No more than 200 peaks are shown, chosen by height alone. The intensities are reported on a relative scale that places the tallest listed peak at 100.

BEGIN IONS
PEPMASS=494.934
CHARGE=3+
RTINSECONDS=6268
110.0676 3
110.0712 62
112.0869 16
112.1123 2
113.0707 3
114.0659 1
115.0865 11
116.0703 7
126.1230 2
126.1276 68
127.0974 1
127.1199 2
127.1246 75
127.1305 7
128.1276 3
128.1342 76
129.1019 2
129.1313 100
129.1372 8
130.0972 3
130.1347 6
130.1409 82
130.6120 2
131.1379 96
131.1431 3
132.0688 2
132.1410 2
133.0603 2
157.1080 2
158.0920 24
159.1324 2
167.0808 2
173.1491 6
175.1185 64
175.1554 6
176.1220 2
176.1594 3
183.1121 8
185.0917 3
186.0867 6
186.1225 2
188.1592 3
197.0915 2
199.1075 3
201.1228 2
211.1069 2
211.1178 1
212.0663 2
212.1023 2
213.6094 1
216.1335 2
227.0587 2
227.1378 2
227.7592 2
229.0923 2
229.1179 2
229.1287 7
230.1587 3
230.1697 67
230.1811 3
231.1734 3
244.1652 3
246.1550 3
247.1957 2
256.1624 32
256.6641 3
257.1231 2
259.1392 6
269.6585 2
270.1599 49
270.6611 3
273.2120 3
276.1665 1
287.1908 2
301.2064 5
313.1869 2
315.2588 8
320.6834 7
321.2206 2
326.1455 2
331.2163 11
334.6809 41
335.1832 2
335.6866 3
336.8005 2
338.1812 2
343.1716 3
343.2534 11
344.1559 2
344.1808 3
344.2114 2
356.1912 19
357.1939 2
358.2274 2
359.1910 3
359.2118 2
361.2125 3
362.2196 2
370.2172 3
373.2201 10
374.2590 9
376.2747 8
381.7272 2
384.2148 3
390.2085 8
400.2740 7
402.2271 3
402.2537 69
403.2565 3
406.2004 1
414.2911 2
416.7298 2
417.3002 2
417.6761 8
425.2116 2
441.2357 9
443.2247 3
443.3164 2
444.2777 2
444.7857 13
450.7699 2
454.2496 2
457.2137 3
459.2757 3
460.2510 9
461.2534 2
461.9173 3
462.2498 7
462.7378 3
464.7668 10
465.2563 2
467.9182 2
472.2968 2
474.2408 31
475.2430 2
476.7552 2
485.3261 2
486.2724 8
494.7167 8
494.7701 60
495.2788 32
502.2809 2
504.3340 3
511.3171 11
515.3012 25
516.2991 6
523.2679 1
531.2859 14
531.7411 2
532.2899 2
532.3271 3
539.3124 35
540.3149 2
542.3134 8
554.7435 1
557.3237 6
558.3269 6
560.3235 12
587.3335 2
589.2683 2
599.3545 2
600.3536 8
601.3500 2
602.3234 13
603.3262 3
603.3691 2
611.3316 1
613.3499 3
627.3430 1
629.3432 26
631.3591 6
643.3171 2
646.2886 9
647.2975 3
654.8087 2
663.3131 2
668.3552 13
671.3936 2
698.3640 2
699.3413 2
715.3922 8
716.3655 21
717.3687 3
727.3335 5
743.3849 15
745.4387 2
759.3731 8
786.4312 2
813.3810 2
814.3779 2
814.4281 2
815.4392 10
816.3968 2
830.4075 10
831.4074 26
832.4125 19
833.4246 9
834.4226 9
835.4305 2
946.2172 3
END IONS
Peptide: [TMT6plex]-TAHEVNAASPTR (prob. 0.99)
Mods: a TMT 6/10/11-plex tag on the N-terminus
Monoisotopic mass: 1481.7789 Da
Explained intensity: 62%
Backbone bonds with an ion: 11 of 11
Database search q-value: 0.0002
Measured neutral mass: 1481.780 Da
Annotated peaks: 175.1185 [y1+], 276.1665 [y2+], 373.2201 [y3+], 460.2510 [y4+], 531.2859 [y5+], 602.3234 [y6+], 716.3655 [y7+], 815.4392 [y8+], 331.2163 [b1+], 402.2537 [b2+], 539.3124 [b3+], 270.1599 [b3++], 668.3552 [b4+], 334.6809 [b4++], 384.2148 [b5++], 441.2357 [b6++], 476.7552 [b7++], 157.1080 [y1-H2O+], 158.0920 [y1-NH3+], 259.1392 [y2-NH3+], 356.1912 [y3-NH3+], 443.2247 [y4-NH3+], 699.3413 [y7-NH3+], 374.2590 [a2+], 511.3171 [a3+], 167.0808 [int. SP-H2O], 185.0917 [int. SP], 186.0867 [int. NA], 199.1075 [int. PT], 201.1228 [int. EV-CO], 211.1069 [int. EV-H2O], 229.1179 [int. EV], 257.1231 [int. NAA], 344.1559 [int. NAAS], 110.0712 [H immonium], 112.0869 [R-NH3 immonium], 230.1697 [whole tag], 126.1230 [reporter], 126.1276 [reporter], 127.1199 [reporter], 127.1246 [reporter], 127.1305 [reporter], 128.1276 [reporter], 128.1342 [reporter], 129.1313 [reporter], 129.1372 [reporter], 130.1347 [reporter], 130.1409 [reporter], 131.1379 [reporter], 131.1431 [reporter], 132.1410 [reporter isotope], 176.1220 [y1+ isotope], 231.1734 [whole tag isotope], 270.6611 [b3++ isotope], 335.1832 [b4++ isotope], 357.1939 [y3-NH3+ isotope], 403.2565 [b2+ isotope], 461.2534 [y4+ isotope], 532.2899 [y5+ isotope], 540.3149 [b3+ isotope], 603.3262 [y6+ isotope], 717.3687 [y7+ isotope]

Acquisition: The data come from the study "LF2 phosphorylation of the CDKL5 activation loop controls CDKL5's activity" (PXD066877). The sample analysed here came from Chlamydomonas reinhardtii. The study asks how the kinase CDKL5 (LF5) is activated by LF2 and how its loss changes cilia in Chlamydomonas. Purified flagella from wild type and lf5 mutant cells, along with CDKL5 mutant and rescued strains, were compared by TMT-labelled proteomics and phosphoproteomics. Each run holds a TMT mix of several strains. Experimental condition: method: TMT 6-plex, Q Exactive Plus. Proteins were cut into peptides with trypsin. Ions fragmented via HCD.